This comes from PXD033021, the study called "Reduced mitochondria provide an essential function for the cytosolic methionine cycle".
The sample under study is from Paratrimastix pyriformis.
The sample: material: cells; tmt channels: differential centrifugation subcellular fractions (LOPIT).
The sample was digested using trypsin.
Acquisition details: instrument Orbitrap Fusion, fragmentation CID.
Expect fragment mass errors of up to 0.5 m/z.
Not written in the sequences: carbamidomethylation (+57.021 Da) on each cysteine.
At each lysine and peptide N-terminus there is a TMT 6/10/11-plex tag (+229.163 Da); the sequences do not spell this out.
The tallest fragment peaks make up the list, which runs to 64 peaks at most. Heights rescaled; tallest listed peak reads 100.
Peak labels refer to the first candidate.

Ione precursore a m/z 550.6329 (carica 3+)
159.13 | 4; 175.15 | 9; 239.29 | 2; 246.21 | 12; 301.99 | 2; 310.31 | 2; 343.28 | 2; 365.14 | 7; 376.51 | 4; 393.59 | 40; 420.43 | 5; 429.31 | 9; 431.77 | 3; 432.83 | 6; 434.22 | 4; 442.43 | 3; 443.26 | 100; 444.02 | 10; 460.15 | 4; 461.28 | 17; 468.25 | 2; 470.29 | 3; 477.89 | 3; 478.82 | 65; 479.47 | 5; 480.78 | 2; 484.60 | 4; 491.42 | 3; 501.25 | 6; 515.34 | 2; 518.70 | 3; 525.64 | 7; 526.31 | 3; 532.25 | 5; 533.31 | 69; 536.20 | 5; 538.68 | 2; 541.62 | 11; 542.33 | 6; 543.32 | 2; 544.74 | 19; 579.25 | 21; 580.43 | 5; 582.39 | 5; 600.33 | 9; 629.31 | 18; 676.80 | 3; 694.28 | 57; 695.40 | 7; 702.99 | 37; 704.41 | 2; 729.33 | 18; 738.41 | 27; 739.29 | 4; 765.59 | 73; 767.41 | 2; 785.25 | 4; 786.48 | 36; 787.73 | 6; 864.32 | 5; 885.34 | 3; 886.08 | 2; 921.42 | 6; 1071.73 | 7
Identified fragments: 159.13 -> imm. W; 175.15 -> y1; 246.21 -> y2; 343.28 -> b1; 393.59 -> b6^2+ or y3; 432.83 -> y7^2+; 443.26 -> b7^2+; 461.28 -> y8^2+; 478.82 -> b8^2+; 501.25 -> b3; 544.74 -> prec-H2O^3+; 579.25 -> y4; 580.43 -> y4 M+1; 582.39 -> b4-H2O; 600.33 -> b4; 629.31 -> b10^2+; 694.28 -> y5; 695.40 -> y5 M+1; 702.99 -> b11^2+; 729.33 -> b5 or b12-H2O^2+; 738.41 -> b12^2+; 765.59 -> y6; 786.48 -> b6; 864.32 -> y7; 921.42 -> y8; 1071.73 -> b9
Sequence: IASVEGVADWFAR (very high)
Molecular formula: C73[13C]4H117N18[15N]O21
Monoisotopic mass: 1648.8776 Da
Mass error: -0.4 ppm
Cleavages seen: 11 of 12
From protein: ABC transporter F family member 1 (PAPYR_3329, A0ABQ8UQK7)
Protein positions: 886-898
Organism: Paratrimastix pyriformis
Measured neutral mass: 1648.877 Da
Order not shown by the fragments: A2-S3